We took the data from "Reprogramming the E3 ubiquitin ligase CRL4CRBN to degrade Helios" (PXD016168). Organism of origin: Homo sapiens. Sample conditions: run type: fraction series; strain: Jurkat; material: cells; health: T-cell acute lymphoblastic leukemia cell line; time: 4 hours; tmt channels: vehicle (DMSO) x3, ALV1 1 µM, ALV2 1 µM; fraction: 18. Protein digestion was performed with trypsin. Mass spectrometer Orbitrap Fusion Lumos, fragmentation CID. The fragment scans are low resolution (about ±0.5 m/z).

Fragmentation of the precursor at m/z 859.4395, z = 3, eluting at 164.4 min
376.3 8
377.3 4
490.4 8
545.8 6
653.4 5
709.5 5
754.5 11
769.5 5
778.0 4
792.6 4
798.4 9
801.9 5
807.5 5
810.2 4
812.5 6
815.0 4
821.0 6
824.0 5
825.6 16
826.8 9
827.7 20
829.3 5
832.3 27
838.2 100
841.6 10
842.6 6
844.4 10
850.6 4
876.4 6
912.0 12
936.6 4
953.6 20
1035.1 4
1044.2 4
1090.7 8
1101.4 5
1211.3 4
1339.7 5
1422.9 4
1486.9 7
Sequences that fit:
  (+229.16)-LM(+15.99)PLSSFC(+57.02)SAFHQATYNK(+229.16) (99%)
Modifications: a TMT 6/10/11-plex tag on the N-terminus, oxidation on M2, carbamidomethylation on C8 and a TMT 6/10/11-plex tag on K18
Calculated monoisotopic mass: 2575.2969 Da
Precursor mass error: -0.1 ppm
Cleavages seen: 7 of 17
Neutral mass: 2575.297 Da
Order taken from the database: L1-A10, Y16-N17
Peak assignments: 376.3 [y1], 545.8 [y7 2+], 653.4 [y3], 754.5 [y4], 807.5 [y5-H2O], 812.5 [b12 2+], 825.6 [y5], 876.4 [b13 2+], 912.0 [b14 2+], 936.6 [y6-NH3], 953.6 [y6], 1090.7 [y7], 1101.4 [b17 2+], 1339.7 [b10], 1486.9 [b11]